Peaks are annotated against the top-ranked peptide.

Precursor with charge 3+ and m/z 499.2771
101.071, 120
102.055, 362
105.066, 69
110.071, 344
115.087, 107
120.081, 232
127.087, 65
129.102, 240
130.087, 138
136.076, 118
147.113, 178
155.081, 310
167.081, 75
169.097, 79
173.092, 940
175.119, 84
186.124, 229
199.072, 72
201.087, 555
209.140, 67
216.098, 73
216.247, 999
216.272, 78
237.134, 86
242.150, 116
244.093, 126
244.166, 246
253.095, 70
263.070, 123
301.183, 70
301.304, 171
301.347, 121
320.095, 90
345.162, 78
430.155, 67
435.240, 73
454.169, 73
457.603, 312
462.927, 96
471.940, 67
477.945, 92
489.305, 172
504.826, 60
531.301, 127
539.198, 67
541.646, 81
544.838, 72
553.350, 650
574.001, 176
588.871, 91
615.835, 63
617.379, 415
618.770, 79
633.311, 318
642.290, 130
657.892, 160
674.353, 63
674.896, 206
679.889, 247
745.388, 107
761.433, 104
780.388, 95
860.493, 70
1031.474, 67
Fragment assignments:
110.071 → imm. H
129.102 → y(1)-H2O
130.087 → y(1)-NH3
147.113 → y(1)
199.072 → b(2)-CH4SO
244.093 → int DGA
263.070 → b(2)
320.095 → b(3)
477.945 → precursor-CH4SO 3+
504.826 → y(8) 2+
544.838 → y(9)-NH3 2+
553.350 → int PSRVL
588.871 → y(10) 2+
617.379 → y(11) 2+
674.896 → y(12) 2+
Shortlist:
#1 M(+15.99)DGAPSRVLHIRK - 99%
Modified residues: oxidation on M1
Elemental formula: C63H110N22O18S
Error: +0.4 ppm
Explained intensity: 26%
Cleavages seen: 5 of 12
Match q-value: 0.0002
Organism: Mus musculus
Neutral mass: 1494.809 Da

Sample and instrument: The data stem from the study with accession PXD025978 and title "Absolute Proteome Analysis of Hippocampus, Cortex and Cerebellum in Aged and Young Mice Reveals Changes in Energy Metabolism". Sample: Mus musculus. Experimental condition: strain: C57BL/10J; extract: SDS lysate, MED FASP LysC and trypsin digest. Digest: trypsin. Spectra from Q Exactive HF, fragmentation method HCD.